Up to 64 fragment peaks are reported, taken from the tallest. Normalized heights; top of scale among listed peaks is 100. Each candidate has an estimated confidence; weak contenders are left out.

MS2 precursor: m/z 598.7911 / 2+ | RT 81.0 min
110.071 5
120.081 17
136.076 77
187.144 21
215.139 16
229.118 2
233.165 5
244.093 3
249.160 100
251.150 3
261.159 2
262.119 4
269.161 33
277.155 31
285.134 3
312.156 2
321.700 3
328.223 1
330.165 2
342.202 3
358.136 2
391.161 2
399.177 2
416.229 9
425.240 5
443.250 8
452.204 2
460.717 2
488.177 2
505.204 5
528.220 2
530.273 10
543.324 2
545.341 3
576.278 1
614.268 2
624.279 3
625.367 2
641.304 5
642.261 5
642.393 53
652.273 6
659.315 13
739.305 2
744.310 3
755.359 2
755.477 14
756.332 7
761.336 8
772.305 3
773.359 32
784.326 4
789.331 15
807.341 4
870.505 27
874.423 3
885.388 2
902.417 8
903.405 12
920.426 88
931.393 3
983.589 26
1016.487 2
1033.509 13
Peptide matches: {"YLFNENFHL": "99%"}
Calculated monoisotopic mass: 1195.5662 Da
Mass error: +1.2 ppm
Share of listed intensity explained: 66%
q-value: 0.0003
Protein match: Cytochrome P450 2E1 (CYP2E1, P05181)
Taxon: Homo sapiens
Measured neutral mass: 1195.568 Da
Explained peaks:
imm(H) 110.071
imm(F) 120.081
imm(Y) 136.076
int. LF-CO 233.165
int. NE 244.093
a2 249.160
y2-H2O 251.150
int. LF 261.159
int. FN 262.119
y2 269.161
b2 277.155
int. FH 285.134
y5 2+ 330.165
int. NEN 358.136
int. FNE 391.161
int. NFH 399.177
y3 416.229
y7-NH3 2+ 452.204
y7 2+ 460.717
int. FNEN 505.204
int. ENFH 528.220
y4 530.273
y5-H2O 641.304
y5 659.315
y6-NH3 756.332
y6 773.359
y7-H2O 902.417
y7-NH3 903.405
y7 920.426
y8-NH3 1016.487
y8 1033.509
Likely also present: TIIDLPGITRV (2+, m/z 599.36): b2 215.139, b3 328.223, b4 443.250, y5 545.341, y6 642.393, y7 755.477, y8 870.505, y9 983.589

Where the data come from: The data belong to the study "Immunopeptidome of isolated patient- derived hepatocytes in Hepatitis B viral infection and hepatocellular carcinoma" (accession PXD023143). The sample was taken from Homo sapiens. Sample conditions: extract: HLA-I bound peptides (immunoprecipitation). The peptides were measured without protease digestion. Acquisition details: instrument Orbitrap Fusion Lumos, fragmentation HCD.